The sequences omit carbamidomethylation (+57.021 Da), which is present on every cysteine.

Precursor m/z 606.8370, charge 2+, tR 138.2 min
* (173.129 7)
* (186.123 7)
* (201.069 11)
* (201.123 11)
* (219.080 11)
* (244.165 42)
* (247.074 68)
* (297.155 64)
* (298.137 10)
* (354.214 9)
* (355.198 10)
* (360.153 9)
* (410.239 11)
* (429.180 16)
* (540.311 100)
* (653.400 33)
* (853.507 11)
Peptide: MDLSLIPAQPK
Match probability: 0.99
Molecular formula: C54H93N13O16S; Calculated mass: 1211.6584 Da; Precursor error: +0.9 ppm; Intensity explained: 93%; Bond coverage: 5 of 10; Residues whose order the peaks leave open: M1-D2, S4-L5, P7-Q9, P10-K11
Assigned peaks:
173.13 internal LS-CO
201.12 internal LS
219.08 a2
244.17 y2
247.07 b2
297.16 internal PAQ
354.21 y3-H2O
355.20 y3-NH3
360.15 b3
410.24 internal IPAQ
429.18 b4-H2O
540.31 y5
653.40 y6
853.51 y8

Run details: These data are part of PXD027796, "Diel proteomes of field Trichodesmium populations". Experimental condition: organism: Trichodesmium; material: colonies of mixed morphology; setting: open ocean surface, subtropical Atlantic; extract: SDS protein extract, tryptic digest. enzyme=trypsin. The peptides were measured on Q Exactive HF.